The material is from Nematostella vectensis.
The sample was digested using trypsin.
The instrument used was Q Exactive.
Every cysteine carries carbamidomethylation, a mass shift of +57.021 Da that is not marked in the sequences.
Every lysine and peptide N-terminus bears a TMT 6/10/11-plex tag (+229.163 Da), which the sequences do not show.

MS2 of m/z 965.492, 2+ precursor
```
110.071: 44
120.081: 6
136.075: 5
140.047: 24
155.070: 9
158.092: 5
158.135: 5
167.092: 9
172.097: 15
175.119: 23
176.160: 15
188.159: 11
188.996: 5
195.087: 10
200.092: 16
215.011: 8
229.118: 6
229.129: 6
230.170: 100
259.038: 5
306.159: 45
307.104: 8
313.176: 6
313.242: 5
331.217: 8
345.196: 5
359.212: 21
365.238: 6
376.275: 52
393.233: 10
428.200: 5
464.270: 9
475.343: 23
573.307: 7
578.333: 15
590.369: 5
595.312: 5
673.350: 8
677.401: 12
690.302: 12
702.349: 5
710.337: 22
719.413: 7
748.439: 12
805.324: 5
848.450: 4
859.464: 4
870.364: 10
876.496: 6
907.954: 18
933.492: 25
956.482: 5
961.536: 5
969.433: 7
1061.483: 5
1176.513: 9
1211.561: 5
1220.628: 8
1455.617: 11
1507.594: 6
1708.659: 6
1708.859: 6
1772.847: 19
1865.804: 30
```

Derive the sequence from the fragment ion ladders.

Charge 2+ and m/z 965.492 put the neutral mass of the precursor at 1928.969 Da.

y fragments, read from the C-terminus, starting with one water and one proton (19.018):
y1 376.275: +357.257 = K(+229.16)
y2 475.343: +99.068 = V
y3 590.369: +115.026 = D
y4 719.413: +129.044 = E
y5 848.450: +129.037 = E
y6 961.536: +113.086 = L/I
y8 1220.628: +259.092 = a mass that would fit C(+57.02) + V, or M + Q
What is left from the last y ion to MH+: 709.35 = an open gap

The b-ion series, read from the N-terminus, with a start of 1.007 (one proton):
b1 393.233: +392.226 = Y with the terminal +229.16
b2 464.270: +71.037 = A
b3 595.312: +131.042 = M
b4 710.337: +115.025 = D
b5 870.364: +160.027 = C(+57.02)
b6 969.433: +99.069 = V
b8 1211.561: +242.128 = a mass that would fit E + L/I
b10 1455.617: +244.056 = a mass that would fit D + E
From: last b ion; to: whole peptide (MH+ - H2O); difference: 456.35 = an open gap

YAMDCVLEEDVK, calculated mass 1928.963 Da, is the peptide that was matched. Note that the steps do not separate L from I.

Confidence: 99%
Identified fragments: 136.075 (imm. Y); 230.170 (intact tag); 365.238 (a1); 376.275 (y1); 393.233 (b1); 464.270 (b2); 475.343 (y2); 590.369 (y3); 595.312 (b3); 710.337 (b4); 719.413 (y4); 848.450 (y5); 870.364 (b5); 956.482 (precursor-H2O(2+)); 961.536 (y6); 969.433 (b6); 1211.561 (b8); 1220.628 (y8); 1455.617 (b10)